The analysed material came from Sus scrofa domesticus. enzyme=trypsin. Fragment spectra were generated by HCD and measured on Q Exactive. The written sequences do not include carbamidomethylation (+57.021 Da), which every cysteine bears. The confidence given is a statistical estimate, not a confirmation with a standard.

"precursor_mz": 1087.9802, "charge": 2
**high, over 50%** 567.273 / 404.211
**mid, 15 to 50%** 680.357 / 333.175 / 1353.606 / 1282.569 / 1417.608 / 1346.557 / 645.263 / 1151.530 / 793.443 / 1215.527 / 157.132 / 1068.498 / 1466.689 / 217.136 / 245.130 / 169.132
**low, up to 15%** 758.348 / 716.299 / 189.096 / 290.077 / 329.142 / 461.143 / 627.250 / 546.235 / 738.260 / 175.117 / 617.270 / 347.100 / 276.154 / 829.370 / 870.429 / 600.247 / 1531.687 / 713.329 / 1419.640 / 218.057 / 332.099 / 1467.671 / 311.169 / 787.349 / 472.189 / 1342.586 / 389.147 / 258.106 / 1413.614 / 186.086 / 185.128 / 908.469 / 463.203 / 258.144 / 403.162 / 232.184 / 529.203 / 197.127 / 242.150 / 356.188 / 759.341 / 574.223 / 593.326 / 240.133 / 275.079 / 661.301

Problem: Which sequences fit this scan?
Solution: ALGGGCELAMM(+15.99)CDIIYAGEK (0.98)

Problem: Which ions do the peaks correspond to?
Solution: 157.132 is a2, 185.128 is b2, 218.057 is internal GC, 242.150 is b3, 258.106 is internal AGE, 258.144 is y2-18, 275.079 is internal GGC, 276.154 is y2, 290.077 is internal CE, 332.099 is internal GGGC, 333.175 is y3, 347.100 is internal GCE, 356.188 is b5, 389.147 is internal CDI, 403.162 is internal CEL, 404.211 is y4, 463.203 is internal LAMM(+15.99), 567.273 is y5, 617.270 is a7, 627.250 is b7-18, 645.263 is b7, 680.357 is y6, 758.348 is b8, 793.443 is y7, 908.469 is y8, 1068.498 is y9, 1151.530 is y10-64, 1215.527 is y10, 1282.569 is y11-64, 1346.557 is y11, 1353.606 is y12-64, 1417.608 is y12, 1466.689 is y13-64